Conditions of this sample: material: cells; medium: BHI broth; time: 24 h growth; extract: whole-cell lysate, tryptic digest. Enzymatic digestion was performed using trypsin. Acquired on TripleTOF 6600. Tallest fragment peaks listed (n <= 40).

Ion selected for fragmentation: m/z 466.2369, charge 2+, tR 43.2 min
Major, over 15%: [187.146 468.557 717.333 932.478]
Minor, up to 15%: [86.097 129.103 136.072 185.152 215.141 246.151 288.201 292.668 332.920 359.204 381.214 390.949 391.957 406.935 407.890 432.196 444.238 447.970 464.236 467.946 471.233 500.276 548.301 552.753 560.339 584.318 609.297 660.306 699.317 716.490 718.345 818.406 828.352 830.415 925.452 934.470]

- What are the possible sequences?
  TLGC[Carbamidomethyl]PDIR (prob. 99%)

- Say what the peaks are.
  86.097 Imm-L/I | 187.146 a2 | 215.141 b2 | 288.201 y2 | 432.196 b4 | 500.276 y4 | 660.306 y5 | 699.317 y6-18 | 717.333 y6 | 830.415 y7

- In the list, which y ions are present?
  y2, y4, y5, y6 and y7.

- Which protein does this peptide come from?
  Aspartate carbamoyltransferase catalytic subunit (pyrB, Q3K5A3), residues 195 to 202.

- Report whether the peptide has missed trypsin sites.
  Zero missed sites.